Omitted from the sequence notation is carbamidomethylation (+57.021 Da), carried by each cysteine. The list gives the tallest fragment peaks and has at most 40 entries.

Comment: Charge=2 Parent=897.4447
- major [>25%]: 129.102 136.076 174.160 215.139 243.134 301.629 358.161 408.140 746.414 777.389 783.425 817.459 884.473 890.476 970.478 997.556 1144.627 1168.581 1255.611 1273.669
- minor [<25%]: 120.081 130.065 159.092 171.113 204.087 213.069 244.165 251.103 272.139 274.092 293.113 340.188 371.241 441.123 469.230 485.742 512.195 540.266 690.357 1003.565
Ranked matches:
1. VEEYEFLTPLEEAPK (tentative)
2. IEDYEFLTPLEEAPK (speculative)
The evidence is split between these peptides.
Neutral mass: 1792.875 Da
Ions assigned, taking the likeliest candidate: 120.081 (immonium F), 129.102 (y1-18), 136.076 (immonium Y), 244.165 (y2), 340.188 (int. PLE), 358.161 (b3), 469.230 (int. PLEE), 540.266 (int. PLEEA), 783.425 (y7), 884.473 (y8), 997.556 (y9), 1144.627 (y10), 1273.669 (y11)

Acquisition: Taxon: Xenopus laevis. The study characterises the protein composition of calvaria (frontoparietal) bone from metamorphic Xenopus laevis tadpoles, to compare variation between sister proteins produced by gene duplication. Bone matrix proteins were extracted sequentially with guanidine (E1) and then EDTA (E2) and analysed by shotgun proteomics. Sample details: material: calvaria bone (frontoparietal); time: stage NF60 (metamorphic tadpole). The proteins had been digested by trypsin. Acquisition was done on Q Exactive HF-X. Processing: isotope clusters collapsed and converted to charge 1; other peaks left as measured.